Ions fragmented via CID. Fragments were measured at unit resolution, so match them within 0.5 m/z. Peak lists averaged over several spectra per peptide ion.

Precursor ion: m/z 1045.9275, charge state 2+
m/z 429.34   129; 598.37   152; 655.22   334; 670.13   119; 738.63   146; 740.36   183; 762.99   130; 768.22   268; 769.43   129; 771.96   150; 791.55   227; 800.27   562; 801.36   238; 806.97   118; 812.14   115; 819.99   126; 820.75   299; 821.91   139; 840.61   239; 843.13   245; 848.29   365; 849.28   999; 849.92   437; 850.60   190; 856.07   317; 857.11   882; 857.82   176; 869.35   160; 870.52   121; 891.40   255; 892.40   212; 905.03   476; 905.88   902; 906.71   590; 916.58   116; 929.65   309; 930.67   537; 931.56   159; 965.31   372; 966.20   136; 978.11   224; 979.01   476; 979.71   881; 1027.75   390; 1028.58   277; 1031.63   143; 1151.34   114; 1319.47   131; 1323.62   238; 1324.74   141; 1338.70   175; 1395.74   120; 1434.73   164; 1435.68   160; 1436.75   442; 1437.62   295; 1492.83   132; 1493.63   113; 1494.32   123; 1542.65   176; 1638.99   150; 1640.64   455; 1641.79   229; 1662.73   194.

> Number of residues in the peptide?
Residue count: 18.

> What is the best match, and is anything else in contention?
1) [+42.0106]-K[+28.0313]DEPAEES[+79.9663]DGDLGFGLFD | 0.99

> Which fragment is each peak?
598.37 [y5+], 655.22 [y6+], 740.36 [b6+], 768.22 [y7+], 771.96 [b14-H3PO4++], 800.27 [b15-H3PO4++], 849.28 [b15++], 857.11 [b16-H3PO4++], 869.35 [b7+], 905.88 [b16++], 930.67 [b17-H3PO4++], 979.71 [b17++], 1151.34 [b9+], 1323.62 [b11+], 1324.74 [b11+ 13C], 1338.70 [b12-H3PO4+], 1395.74 [b13-H3PO4+], 1436.75 [b12+], 1437.62 [b12+ 13C], 1542.65 [b14-H3PO4+], 1640.64 [b14+], 1641.79 [b14+ 13C]